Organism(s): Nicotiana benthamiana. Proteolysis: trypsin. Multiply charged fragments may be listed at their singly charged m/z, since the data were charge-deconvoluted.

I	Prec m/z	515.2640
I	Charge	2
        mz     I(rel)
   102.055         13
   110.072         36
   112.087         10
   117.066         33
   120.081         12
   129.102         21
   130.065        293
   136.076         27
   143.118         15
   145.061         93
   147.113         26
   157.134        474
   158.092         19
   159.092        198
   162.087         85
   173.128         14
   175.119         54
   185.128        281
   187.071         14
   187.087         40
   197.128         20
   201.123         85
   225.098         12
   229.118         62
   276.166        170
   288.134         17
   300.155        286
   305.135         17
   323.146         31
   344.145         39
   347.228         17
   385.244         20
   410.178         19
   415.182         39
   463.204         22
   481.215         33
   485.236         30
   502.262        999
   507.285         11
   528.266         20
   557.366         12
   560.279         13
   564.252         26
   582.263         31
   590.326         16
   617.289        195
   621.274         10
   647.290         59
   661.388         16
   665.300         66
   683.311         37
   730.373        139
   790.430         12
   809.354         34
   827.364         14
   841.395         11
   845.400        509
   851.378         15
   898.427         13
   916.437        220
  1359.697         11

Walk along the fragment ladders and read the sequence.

A neutral mass of 1028.513 Da follows from the precursor at m/z 515.2640 with charge 2+.

y series, read from the C-terminus, beginning at water plus a proton (19.018):
y1 175.119: +156.101 = R
y2 276.166: +101.047 = T
y4 502.262: +226.096 = possibly E + P
y5 617.289: +115.027 = D
y6 730.373: +113.084 = L/I
y7 845.400: +115.027 = D
y8 916.437: +71.037 = A
From the last y ion to the intact peptide (MH+): 113.08 = L/I

b ladder, read from the N-terminal end, beginning with a proton (1.007):
b2 185.128: +184.121 = possibly A + L/I
b3 300.155: +115.027 = D
b5 528.266: +228.111 = possibly D + L/I, or E + V, or M + P

Combined: LADLD<gap 226.096>TR. These steps give only the mass of each gap. Leu and Ile weigh the same, so both are written L.

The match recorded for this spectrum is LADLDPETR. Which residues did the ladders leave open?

- PE: calculated 226.095, observed 226.096
The peptide's calculated mass is 1028.514 Da.

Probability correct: 0.99
Peaks accounted for: {"502.262": "y4", "845.400": "y7", "157.134": "a2", "300.155": "b3", "185.128": "b2", "916.437": "y8", "617.289": "y5", "276.166": "y2", "730.373": "y6", "201.123": "internal-DL-CO", "229.118": "internal-DL", "175.119": "y1", "344.145": "internal-DLD", "415.182": "internal-ADLD", "485.236": "y4-NH3", "528.266": "b5", "158.092": "y1-NH3", "187.071": "internal-AD", "102.055": "immonium E", "898.427": "y8-H2O", "112.087": "immonium R-NH3"}